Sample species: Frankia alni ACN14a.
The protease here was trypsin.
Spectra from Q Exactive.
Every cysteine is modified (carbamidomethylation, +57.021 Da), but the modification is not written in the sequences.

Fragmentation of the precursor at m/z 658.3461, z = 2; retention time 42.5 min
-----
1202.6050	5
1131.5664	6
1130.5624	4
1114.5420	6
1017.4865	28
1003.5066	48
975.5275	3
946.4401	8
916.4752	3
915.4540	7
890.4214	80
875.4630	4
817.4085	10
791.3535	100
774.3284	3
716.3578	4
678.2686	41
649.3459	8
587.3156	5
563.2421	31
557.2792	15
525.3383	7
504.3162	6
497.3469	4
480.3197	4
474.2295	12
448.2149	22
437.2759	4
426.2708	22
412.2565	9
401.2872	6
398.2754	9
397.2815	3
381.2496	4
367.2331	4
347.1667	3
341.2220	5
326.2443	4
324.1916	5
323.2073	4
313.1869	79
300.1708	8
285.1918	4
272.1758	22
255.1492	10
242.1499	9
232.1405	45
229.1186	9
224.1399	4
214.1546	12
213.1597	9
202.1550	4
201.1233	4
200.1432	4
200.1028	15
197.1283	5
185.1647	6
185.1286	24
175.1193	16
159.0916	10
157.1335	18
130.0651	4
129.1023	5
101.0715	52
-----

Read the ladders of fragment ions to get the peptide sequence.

The precursor at m/z 658.3461, charge 2+, has a neutral mass of 1314.678 Da.

y ions, from the C-terminus, starting at water plus a proton (19.018):
y1 175.1193: +156.1015 = R
y2 232.1405: +57.0212 = G
y3 347.1667: +115.0262 = D
y4 448.2149: +101.0482 = T
y5 563.2421: +115.0272 = D
y6 678.2686: +115.0265 = D
y7 791.3535: +113.0849 = L/I
y8 890.4214: +99.0679 = V
y9 1003.5066: +113.0852 = L/I
y10 1131.5664: +128.0598 = Q
y11 1202.6050: +71.0386 = A
Mass difference, last y ion to MH+: 113.08 = L/I

b ions, from the N-terminus, starting at a proton (1.007):
b2 185.1286: +184.1213 = a gap, perhaps A + L/I
b3 313.1869: +128.0583 = Q
b4 426.2708: +113.0839 = L/I
b5 525.3383: +99.0675 = V

LAQLVLDDTDGR matches; calculated mass 1314.678 Da. The masses do not tell L from I, so that choice is not read from the ladders.

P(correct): 0.99
Assigned peaks:
- 101.0715: Imm-Q
- 157.1335: a2
- 175.1193: y1
- 185.1286: b2
- 185.1647: int(LV-CO)
- 200.1028: int(AQ)
- 201.1233: int(LD-CO)
- 213.1597: int(LV)
- 214.1546: int(QL-CO)
- 229.1186: int(LD)
- 232.1405: y2
- 242.1499: int(QL)
- 285.1918: a3
- 313.1869: b3
- 326.2443: int(LVL)
- 347.1667: y3
- 398.2754: a4
- 412.2565: int(AQLV)
- 426.2708: b4
- 448.2149: y4
- 497.3469: a5
- 525.3383: b5
- 557.2792: y10-H2O 2+
- 563.2421: y5
- 649.3459: prec-H2O 2+
- 678.2686: y6
- 774.3284: y7-NH3
- 791.3535: y7
- 890.4214: y8
- 1003.5066: y9
- 1114.5420: y10-NH3
- 1131.5664: y10
- 1202.6050: y11